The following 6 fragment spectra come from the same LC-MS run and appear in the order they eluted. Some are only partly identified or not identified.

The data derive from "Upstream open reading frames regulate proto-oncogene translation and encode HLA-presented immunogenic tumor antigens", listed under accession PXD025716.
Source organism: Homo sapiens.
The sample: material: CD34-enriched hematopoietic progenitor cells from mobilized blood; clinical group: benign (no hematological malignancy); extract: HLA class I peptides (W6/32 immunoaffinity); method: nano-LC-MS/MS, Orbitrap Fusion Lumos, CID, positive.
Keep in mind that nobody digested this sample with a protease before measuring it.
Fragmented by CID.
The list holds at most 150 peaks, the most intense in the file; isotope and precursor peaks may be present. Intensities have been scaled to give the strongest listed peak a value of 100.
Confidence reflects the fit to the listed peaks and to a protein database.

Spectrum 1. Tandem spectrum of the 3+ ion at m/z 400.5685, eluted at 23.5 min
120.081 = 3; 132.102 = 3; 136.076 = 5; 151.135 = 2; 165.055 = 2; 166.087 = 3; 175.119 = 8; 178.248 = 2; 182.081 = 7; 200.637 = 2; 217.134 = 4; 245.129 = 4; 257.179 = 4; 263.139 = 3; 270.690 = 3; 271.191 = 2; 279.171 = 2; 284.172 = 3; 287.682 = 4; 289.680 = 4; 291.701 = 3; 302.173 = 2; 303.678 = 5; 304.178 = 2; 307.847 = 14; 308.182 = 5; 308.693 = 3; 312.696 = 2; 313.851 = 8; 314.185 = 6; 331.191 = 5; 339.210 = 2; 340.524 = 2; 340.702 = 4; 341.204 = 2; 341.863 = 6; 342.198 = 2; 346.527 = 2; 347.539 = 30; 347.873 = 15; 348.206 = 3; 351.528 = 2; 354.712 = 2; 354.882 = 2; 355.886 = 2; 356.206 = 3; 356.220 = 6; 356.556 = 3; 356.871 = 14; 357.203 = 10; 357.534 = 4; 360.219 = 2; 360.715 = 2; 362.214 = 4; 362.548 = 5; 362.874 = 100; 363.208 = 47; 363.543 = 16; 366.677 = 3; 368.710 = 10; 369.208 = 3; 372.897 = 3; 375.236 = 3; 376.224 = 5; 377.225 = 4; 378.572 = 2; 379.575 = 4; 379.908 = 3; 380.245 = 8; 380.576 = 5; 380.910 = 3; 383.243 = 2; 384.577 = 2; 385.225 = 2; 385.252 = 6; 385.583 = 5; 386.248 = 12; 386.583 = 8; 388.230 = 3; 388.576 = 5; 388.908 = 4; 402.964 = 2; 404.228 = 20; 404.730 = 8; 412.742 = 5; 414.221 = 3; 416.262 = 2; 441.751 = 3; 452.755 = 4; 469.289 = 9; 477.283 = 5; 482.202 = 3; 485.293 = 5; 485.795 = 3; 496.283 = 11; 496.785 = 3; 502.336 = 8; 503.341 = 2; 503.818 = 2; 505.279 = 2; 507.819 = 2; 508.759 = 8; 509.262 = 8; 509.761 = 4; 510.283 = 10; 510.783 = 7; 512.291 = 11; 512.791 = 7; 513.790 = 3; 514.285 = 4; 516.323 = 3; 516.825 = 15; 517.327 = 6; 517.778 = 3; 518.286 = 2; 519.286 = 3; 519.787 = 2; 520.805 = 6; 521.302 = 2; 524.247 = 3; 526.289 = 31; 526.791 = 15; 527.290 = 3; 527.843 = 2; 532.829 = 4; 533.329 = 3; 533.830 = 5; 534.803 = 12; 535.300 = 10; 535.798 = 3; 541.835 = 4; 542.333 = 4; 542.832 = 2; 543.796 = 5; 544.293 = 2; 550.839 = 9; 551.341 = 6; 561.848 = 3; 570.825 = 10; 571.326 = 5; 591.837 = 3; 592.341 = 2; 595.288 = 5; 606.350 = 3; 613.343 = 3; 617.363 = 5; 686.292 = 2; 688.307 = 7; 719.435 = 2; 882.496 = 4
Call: RRFRHAPFL - 98%
Marked peaks: Imm-F at 120.081 | y1 at 132.102 | y2 at 279.171 | b4^2+ at 308.693 | b5-NH3^2+ at 368.710 | b5-NH3^2+ isotope at 369.208 | y3 at 376.224 | b6-NH3^2+ at 404.228 | b6-NH3^2+ isotope at 404.730 | b6^2+ at 412.742 | b7-NH3^2+ at 452.755 | b8-NH3^2+ at 526.289 | b8-NH3^2+ isotope at 526.791 | b8-NH3^2+ 2nd isotope at 527.290 | b8^2+ at 534.803 | b8^2+ isotope at 535.300 | b8^2+ 2nd isotope at 535.798

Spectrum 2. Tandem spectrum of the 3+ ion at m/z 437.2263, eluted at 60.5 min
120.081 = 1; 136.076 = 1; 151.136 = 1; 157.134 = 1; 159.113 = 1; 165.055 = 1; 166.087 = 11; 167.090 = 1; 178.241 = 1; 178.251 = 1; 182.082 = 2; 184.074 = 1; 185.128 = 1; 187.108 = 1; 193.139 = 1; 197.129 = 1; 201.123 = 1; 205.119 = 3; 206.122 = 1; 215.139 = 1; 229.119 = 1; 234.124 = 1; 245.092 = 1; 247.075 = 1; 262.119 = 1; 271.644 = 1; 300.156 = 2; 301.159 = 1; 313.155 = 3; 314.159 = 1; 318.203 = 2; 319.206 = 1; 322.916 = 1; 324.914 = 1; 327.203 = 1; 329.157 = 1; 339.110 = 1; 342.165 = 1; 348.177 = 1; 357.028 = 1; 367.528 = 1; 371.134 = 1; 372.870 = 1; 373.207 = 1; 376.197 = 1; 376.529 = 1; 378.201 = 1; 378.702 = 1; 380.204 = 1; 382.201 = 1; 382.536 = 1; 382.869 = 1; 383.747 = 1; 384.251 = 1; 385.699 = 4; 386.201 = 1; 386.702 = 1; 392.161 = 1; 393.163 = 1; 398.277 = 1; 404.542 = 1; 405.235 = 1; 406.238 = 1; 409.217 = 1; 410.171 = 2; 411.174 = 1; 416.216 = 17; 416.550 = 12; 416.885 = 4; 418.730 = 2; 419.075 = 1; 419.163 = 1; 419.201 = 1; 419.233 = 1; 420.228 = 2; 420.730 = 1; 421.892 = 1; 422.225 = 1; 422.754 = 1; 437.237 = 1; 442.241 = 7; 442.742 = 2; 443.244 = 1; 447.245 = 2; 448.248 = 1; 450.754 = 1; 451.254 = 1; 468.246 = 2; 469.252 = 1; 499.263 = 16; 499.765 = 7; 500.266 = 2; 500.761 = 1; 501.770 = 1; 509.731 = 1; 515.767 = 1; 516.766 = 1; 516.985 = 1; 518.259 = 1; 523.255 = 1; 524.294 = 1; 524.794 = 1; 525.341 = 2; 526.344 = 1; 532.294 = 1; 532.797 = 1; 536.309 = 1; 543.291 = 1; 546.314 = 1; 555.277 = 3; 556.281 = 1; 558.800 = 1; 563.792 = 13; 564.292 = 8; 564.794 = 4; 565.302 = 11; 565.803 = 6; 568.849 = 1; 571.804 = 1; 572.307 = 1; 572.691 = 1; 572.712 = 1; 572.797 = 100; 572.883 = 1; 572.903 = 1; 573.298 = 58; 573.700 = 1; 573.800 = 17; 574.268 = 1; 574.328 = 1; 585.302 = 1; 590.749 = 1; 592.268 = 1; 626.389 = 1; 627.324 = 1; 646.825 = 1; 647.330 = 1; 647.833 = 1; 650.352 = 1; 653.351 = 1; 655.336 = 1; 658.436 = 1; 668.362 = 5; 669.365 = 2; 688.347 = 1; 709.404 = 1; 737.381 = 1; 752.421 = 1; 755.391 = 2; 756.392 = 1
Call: RRNDDIINFF - 90%
Marked peaks: Imm-F at 120.081 | y1 at 166.087 | y1 isotope at 167.090 | int DI-CO at 201.123 | int DI at 229.119 | int NF-CO at 234.124 | int NF at 262.119 | b4^2+ at 271.644 | y2 at 313.155 | y2 isotope at 314.159 | b5^2+ at 329.157 | b6^2+ at 385.699 | b6^2+ isotope at 386.201 | b6^2+ 2nd isotope at 386.702 | y3-NH3 at 410.171 | y3-NH3 isotope at 411.174 | b7^2+ at 442.241 | b7^2+ isotope at 442.742 | b7^2+ 2nd isotope at 443.244 | b8^2+ at 499.263 | b8^2+ isotope at 499.765 | b8^2+ 2nd isotope at 500.266 | y4-NH3 at 523.255 | b9-H2O^2+ at 563.792 | b9-H2O^2+ isotope at 564.292 | b9-H2O^2+ 2nd isotope at 564.794 | b9^2+ at 572.797 | b9^2+ isotope at 573.298 | b9^2+ 2nd isotope at 573.800 | precursor^2+ at 655.336

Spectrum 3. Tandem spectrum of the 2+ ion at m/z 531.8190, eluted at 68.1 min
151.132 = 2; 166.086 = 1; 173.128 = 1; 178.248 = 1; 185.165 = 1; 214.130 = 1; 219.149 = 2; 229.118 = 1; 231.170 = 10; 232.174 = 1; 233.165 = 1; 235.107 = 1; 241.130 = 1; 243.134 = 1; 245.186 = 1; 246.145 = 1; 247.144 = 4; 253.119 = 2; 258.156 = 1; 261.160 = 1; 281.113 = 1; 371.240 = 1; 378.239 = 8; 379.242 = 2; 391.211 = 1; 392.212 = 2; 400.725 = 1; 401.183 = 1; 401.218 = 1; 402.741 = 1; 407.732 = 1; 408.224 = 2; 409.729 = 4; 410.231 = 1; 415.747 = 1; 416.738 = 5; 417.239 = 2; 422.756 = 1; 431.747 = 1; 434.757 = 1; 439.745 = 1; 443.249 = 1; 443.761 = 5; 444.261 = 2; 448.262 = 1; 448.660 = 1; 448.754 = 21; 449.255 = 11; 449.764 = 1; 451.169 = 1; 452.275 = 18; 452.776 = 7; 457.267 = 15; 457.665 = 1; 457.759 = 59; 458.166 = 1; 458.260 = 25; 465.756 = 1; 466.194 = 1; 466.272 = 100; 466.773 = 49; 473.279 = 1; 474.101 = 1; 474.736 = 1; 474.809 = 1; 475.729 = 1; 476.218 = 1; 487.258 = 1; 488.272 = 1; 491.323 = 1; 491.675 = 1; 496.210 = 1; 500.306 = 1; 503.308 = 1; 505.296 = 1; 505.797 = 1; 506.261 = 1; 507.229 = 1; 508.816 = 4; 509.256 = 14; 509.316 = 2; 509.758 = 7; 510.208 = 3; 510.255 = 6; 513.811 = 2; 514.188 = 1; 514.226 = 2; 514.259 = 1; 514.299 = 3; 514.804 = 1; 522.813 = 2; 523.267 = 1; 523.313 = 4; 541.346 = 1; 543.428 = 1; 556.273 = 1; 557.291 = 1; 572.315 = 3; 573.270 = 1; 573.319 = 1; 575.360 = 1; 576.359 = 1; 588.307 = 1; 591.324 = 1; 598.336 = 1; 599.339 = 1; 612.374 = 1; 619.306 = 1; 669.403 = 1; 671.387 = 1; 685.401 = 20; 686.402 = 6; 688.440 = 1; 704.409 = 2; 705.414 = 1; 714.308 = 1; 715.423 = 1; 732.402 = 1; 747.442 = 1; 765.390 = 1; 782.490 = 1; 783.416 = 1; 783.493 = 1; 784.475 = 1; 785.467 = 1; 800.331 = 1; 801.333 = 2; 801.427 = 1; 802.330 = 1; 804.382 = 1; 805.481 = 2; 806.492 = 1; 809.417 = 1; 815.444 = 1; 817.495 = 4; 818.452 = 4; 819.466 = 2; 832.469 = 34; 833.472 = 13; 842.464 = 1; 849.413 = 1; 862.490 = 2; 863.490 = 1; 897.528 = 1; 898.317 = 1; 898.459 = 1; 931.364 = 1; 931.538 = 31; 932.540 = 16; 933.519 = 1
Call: TRLSNIFVI - 60%; else TRISNIFVI - 35%
Marked peaks (best match): int FV-CO at 219.149 | y2 at 231.170 | y2 isotope at 232.174 | int IF-CO at 233.165 | b2-NH3 at 241.130 | int FV at 247.144 | b2 at 258.156 | int IF at 261.160 | b3 at 371.240 | y3 at 378.239 | y3 isotope at 379.242 | b7-H2O^2+ at 407.732 | b7-NH3^2+ at 408.224 | b7^2+ at 416.738 | b7^2+ isotope at 417.239 | b8-H2O^2+ at 457.267 | b8-NH3^2+ at 457.759 | b8-NH3^2+ isotope at 458.260 | b8^2+ at 466.272 | b8^2+ isotope at 466.773 | y4 at 491.323 | precursor-H2O^2+ at 522.813 | b5 at 572.315 | b5 isotope at 573.319 | b6 at 685.401 | b6 isotope at 686.402 | y7 at 805.481 | y7 isotope at 806.492 | b7-NH3 at 815.444 | b7 at 832.469 | b7 isotope at 833.472 | b8 at 931.538 | b8 isotope at 932.540

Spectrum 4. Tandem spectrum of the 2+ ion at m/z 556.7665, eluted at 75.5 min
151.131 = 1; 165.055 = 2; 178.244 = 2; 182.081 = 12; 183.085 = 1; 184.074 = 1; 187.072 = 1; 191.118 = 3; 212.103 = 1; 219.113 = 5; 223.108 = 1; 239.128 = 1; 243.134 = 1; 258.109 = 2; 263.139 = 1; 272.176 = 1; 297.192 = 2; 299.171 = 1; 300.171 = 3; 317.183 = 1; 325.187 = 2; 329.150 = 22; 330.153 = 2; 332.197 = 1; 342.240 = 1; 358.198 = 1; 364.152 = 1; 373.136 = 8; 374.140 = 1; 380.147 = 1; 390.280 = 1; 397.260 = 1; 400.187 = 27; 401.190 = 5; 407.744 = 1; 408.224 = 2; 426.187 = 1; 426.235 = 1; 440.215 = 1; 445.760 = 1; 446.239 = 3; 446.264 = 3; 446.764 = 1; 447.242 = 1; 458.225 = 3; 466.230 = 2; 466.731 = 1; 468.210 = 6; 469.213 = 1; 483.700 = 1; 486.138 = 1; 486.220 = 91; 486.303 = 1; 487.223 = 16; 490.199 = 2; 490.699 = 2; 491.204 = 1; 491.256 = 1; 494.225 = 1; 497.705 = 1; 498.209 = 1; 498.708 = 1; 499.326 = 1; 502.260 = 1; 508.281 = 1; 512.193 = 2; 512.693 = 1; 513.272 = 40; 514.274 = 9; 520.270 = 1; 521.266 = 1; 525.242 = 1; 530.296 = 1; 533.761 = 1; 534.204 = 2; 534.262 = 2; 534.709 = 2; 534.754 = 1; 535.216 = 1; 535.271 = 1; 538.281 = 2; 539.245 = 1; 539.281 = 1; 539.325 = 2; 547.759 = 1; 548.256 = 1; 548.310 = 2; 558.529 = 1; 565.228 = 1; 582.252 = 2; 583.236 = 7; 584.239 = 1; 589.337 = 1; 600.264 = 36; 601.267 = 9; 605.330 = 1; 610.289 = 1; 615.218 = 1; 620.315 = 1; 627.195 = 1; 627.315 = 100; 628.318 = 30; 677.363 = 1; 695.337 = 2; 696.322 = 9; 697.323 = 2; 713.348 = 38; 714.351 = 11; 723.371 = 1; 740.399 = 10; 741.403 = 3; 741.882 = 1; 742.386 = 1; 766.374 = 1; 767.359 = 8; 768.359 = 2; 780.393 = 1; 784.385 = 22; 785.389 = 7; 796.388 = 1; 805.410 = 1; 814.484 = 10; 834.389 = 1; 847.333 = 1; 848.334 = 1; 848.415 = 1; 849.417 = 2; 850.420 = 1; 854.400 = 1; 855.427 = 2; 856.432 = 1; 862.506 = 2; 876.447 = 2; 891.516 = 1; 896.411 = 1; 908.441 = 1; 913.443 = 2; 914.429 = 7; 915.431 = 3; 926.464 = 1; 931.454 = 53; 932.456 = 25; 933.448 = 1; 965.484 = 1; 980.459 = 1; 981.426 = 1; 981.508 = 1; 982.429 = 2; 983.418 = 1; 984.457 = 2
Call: GEADINIAFY - 99%
Marked peaks: y1 at 182.081 | y1 isotope at 183.085 | b2 at 187.072 | int AF-CO at 191.118 | int AF at 219.113 | b3 at 258.109 | int NIA at 299.171 | y2 at 329.150 | y2 isotope at 330.153 | int IAF at 332.197 | b4 at 373.136 | b4 isotope at 374.140 | y3 at 400.187 | y3 isotope at 401.190 | int NIAF at 446.239 | int NIAF isotope at 447.242 | a5 at 458.225 | b5-H2O at 468.210 | b5-H2O isotope at 469.213 | b5 at 486.220 | b5 isotope at 487.223 | y4 at 513.272 | y4 isotope at 514.274 | precursor-H2O^2+ at 547.759 | precursor-NH3^2+ at 548.256 | b6-H2O at 582.252 | b6-NH3 at 583.236 | b6-NH3 isotope at 584.239 | b6 at 600.264 | b6 isotope at 601.267 | y5-NH3 at 610.289 | y5 at 627.315 | y5 isotope at 628.318 | b7-H2O at 695.337 | b7-NH3 at 696.322 | b7-NH3 isotope at 697.323 | b7 at 713.348 | b7 isotope at 714.351 | y6-NH3 at 723.371 | y6 at 740.399 | y6 isotope at 741.403 | b8-H2O at 766.374 | b8-NH3 at 767.359 | b8-NH3 isotope at 768.359 | b8 at 784.385 | b8 isotope at 785.389 | y7 at 855.427 | y7 isotope at 856.432 | b9-H2O at 913.443 | b9-NH3 at 914.429 | b9-NH3 isotope at 915.431 | y8 at 926.464 | b9 at 931.454 | b9 isotope at 932.456

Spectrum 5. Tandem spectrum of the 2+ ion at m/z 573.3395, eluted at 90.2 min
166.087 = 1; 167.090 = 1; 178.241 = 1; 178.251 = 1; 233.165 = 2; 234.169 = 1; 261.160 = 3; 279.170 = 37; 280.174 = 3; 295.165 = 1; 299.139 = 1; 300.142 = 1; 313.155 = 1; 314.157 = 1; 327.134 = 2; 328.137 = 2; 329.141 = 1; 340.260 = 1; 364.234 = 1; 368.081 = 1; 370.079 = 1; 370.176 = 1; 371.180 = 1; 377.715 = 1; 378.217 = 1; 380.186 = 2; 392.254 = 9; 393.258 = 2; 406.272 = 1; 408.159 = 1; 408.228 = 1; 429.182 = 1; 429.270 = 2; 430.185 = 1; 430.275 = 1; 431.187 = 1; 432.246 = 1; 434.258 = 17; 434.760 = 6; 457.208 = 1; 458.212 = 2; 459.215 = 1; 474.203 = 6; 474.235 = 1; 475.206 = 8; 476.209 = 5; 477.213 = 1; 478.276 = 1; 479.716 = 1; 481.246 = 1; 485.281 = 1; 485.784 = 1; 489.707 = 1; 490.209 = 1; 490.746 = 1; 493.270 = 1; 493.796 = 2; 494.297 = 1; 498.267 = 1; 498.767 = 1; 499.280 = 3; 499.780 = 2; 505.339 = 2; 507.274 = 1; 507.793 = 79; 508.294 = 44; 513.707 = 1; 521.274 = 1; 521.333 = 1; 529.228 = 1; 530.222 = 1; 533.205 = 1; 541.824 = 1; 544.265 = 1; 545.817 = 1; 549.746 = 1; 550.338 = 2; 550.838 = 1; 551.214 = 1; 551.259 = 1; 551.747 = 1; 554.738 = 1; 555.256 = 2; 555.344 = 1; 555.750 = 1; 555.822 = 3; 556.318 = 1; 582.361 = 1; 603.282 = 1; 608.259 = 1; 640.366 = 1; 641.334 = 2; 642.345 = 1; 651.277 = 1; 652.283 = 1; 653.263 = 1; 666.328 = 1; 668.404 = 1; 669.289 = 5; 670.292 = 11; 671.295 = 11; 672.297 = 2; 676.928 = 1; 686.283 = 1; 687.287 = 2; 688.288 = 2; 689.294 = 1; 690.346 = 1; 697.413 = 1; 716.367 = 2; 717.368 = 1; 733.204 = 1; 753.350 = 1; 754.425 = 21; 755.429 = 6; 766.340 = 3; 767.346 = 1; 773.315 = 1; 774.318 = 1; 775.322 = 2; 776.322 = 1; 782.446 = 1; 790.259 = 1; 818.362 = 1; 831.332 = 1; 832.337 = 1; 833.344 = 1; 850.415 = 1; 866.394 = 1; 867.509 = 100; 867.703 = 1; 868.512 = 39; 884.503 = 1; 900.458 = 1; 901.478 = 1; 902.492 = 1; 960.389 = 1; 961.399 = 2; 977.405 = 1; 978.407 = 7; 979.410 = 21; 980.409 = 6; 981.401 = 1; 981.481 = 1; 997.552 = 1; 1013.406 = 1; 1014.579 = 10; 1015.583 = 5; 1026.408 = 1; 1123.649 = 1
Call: HLINYIIFL - 99%
Marked peaks: y2-H2O at 261.160 | y2 at 279.170 | y2 isotope at 280.174 | b3 at 364.234 | b6^2+ at 377.715 | b6^2+ isotope at 378.217 | y3 at 392.254 | y3 isotope at 393.258 | b7^2+ at 434.258 | b7^2+ isotope at 434.760 | b4 at 478.276 | b8-NH3^2+ at 499.280 | b8-NH3^2+ isotope at 499.780 | y4 at 505.339 | b8^2+ at 507.793 | b8^2+ isotope at 508.294 | b5 at 641.334 | y5 at 668.404 | b6 at 754.425 | b6 isotope at 755.429 | y6 at 782.446 | b7 at 867.509 | b7 isotope at 868.512 | b8-NH3 at 997.552 | b8 at 1014.579 | b8 isotope at 1015.583
Probably co-isolated: YYFPDSGFF (2+, m/z 571.75): y1 at 166.087 | y2 at 313.155 | b2 at 327.134 | y3 at 370.176 | y4 at 457.208 | b3 at 474.203 | y6 at 669.289 | b5 at 686.283 | b6 at 773.315 | b8 at 977.405

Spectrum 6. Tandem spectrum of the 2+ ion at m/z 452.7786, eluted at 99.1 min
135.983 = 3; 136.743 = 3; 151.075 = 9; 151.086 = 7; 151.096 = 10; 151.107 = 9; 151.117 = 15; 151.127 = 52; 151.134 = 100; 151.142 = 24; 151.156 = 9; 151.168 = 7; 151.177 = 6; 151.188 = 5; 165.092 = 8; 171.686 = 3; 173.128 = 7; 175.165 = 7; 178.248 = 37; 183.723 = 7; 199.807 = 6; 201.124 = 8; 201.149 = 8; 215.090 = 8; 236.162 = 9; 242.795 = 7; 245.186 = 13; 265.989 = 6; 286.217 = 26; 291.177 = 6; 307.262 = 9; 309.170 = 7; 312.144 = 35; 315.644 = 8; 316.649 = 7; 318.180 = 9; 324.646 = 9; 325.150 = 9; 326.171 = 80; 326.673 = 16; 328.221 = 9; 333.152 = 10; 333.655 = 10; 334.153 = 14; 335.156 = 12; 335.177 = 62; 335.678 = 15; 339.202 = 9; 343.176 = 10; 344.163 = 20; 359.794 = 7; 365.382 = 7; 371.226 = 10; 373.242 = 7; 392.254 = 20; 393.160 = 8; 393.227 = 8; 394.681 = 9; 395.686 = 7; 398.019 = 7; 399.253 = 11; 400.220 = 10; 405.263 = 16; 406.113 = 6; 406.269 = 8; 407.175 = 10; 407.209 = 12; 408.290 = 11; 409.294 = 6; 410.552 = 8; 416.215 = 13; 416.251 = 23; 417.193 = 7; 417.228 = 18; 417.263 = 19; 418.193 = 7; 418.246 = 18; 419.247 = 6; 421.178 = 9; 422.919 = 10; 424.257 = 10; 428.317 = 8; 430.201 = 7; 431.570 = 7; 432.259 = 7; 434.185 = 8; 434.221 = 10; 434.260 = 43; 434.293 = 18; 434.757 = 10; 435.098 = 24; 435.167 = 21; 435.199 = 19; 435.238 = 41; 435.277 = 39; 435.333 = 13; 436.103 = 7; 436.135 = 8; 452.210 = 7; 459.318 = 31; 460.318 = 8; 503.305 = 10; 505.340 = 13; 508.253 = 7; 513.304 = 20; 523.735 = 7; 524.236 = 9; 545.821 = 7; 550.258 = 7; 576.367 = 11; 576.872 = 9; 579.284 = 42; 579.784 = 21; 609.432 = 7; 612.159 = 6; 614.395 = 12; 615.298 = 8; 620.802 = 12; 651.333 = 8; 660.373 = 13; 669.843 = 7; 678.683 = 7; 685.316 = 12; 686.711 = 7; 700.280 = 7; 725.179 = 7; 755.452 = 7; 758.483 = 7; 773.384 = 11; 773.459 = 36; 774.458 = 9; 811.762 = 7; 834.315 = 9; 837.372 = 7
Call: SLAGALFLL - 75%; else SLAAGLFLL - 5%
Marked peaks (best match): a2 at 173.128 | b2 at 201.124 | y2 at 245.186 | y3 at 392.254 | b5 at 400.220 | y4 at 505.340 | b6 at 513.304 | b7 at 660.373 | b8-H2O at 755.452 | b8 at 773.459 | b8 isotope at 774.458